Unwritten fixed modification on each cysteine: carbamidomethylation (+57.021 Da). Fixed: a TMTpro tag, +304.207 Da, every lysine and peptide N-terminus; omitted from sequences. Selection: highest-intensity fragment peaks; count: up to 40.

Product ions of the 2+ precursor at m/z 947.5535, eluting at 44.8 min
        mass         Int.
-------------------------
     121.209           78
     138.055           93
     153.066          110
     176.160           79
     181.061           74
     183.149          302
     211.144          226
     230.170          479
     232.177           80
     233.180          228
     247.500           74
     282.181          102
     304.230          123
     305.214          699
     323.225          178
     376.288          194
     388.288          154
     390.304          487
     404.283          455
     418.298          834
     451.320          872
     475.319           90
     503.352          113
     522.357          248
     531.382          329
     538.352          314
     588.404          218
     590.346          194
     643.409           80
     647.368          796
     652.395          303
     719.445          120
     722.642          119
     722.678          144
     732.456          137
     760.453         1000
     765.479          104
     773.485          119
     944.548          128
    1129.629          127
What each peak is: 305.214 [intact tag]; 390.304 [a1]; 418.298 [b1]; 451.320 [y1]; 531.382 [b2]; 538.352 [y2]; 588.404 [b3]; 652.395 [y3]; 765.479 [y4]; 773.485 [b5]; 944.548 [b7]; 1129.629 [b9]
Peptide candidates:
#1 LLGANGNANINSK	very strong
Mods: only the fixed ones
Theoretical neutral mass: 1893.0929 Da
Error: -0.2 ppm
Share of listed intensity explained: 43%
Bonds covered: 9 of 12
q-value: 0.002
Precursor neutral mass: 1893.092 Da
Order not fixed by the main ion series: A4-N5, G6-N7, A8-N9

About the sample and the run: Sampled organism(s): Rattus norvegicus. Protein cleavage by trypsin. MS2 spectra: HCD, acquired on Orbitrap Fusion.